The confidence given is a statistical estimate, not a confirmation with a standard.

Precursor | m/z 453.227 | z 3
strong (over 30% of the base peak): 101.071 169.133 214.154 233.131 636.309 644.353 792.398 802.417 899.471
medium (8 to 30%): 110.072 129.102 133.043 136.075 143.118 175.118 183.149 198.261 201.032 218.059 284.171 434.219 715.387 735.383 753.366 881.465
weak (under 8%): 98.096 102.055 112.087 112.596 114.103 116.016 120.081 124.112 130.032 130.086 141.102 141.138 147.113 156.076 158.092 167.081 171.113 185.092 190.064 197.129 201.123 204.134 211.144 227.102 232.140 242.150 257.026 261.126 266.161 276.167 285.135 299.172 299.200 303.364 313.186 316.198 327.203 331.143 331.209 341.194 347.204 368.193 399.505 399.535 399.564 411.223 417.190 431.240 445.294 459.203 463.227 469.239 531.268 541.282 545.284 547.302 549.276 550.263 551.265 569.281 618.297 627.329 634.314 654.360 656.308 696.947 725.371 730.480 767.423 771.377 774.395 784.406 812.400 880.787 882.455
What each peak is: 147.11 y1+ +K; 284.17 y2+ +H; 431.24 y3+ +F; 545.28 y4+ +N; 715.39 y6+ +GL; 802.42 y7+ +S; 899.47 y8+ +P; 242.15 b2+ +[+57.0215]-AI; 299.17 b3+ +G; 459.20 b4+ +C[+57.0215]; 129.10 y1-H2O+; 130.09 y1-NH3+; 266.16 y2-H2O+; 784.41 y7-H2O+; 881.47 y8-H2O+; 101.07 a1+; 214.15 a2+; 331.14 internal IGC[+57.0215]; 469.24 internal PSGLN; 110.07 imm. H; 120.08 imm. F; 133.04 imm. C(cam)
Ranking:
- [+57.0215]-AIGC[+57.0215]PSGLNFHK, 70%

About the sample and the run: Species: Schistosoma mansoni. Experimental condition: material: esophageal fragment of adult worm; time: adult, 45 days after mouse infection. The protease here was trypsin. Tandem mass spectra were obtained on Q Exactive HF.